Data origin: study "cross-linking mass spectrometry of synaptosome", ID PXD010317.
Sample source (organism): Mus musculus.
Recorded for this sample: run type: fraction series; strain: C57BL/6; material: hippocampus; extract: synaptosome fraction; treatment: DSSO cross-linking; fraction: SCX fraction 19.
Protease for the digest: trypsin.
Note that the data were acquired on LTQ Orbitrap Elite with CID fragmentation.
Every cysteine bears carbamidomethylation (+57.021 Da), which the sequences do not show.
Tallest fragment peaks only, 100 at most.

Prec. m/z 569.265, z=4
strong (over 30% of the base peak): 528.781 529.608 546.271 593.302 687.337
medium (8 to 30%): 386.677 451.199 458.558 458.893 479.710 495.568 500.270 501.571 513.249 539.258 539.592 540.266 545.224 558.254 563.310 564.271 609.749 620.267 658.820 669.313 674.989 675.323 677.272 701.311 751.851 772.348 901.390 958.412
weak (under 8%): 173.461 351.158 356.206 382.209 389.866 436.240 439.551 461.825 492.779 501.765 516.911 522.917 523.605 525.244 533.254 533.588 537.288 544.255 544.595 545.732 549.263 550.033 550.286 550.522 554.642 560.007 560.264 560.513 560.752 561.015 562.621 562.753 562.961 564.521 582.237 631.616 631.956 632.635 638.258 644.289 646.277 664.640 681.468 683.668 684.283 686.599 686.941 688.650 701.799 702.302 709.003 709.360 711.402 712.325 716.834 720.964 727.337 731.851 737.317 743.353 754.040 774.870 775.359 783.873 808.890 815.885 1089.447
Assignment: NPAVMMGAEGMEGGASGSLHSRK
Confidence: 0.80
Other contenders: PNAVMMGAEGMEGGASGSLHSRK [0.15]
Fragment ions under the best match: y11^2 at 528.781 | y14^2 at 687.337 | y12^2 at 593.302 | b10 at 958.412 | y13^2 at 658.820 | b8 at 772.348 | y15^2 at 751.851 | y10^2 at 500.270 | b7 at 701.311 | y14^3 M+1 at 458.893 | y14^3 at 458.558 | b5 at 513.249 | b9 at 901.390 | y15^3 at 501.571 | y13^3 at 439.551 | b4 at 382.209 | b6 at 644.289 | y19^3 M+1 at 631.956 | y17^3 at 544.255 | b7-NH3 at 684.283 | y19^3 at 631.616 | y20^3 at 664.640 | b11 at 1089.447 | y8^2 at 436.240 | y17^2 at 815.885